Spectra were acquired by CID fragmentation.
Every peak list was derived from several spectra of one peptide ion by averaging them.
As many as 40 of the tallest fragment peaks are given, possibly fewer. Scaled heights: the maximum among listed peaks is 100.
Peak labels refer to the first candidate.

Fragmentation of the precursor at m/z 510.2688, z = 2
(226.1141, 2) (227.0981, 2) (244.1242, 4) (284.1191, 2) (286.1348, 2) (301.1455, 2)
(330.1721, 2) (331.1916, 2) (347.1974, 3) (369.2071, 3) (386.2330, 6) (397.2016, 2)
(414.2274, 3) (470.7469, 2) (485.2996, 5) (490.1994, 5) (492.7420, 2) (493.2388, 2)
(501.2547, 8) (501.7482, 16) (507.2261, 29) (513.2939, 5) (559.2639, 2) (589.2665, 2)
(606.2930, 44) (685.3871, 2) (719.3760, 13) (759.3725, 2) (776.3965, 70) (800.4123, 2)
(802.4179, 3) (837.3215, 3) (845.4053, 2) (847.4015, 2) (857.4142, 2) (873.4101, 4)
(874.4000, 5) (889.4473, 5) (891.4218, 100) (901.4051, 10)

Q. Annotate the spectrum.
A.
mz,ion
347.1974,y3
507.2261,y4
606.2930,y5
719.3760,y6
776.3965,y7
891.4218,y8
244.1242,b2
301.1455,b3
414.2274,b4
513.2939,b5
845.4053,b8
330.1721,y3-NH3
490.1994,y4-NH3
589.2665,y5-NH3
759.3725,y7-NH3
873.4101,y8-H2O
874.4000,y8-NH3
226.1141,b2-H2O
227.0981,b2-NH3
284.1191,b3-NH3
397.2016,b4-NH3
386.2330,a4
485.2996,a5
501.2547,prec-H2O^2+
501.7482,prec-NH3^2+
286.1348,int(DGL)

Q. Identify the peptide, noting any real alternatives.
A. {"KDGLVC[Carbamidomethyl]TAR": "very high"}

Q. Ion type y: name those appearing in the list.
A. y3, y4, y5, y6, y7 and y8.

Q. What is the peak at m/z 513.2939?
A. The signal at m/z 513.2939 corresponds to b5, namely the first 5 residues (KDGLV), charge 1+.

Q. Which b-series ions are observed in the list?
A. b2, b3, b4, b5 and b8.

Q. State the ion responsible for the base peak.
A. The ion y8 accounts for m/z 891.4218: the last 8 residues (DGLVCTAR), charge 1+.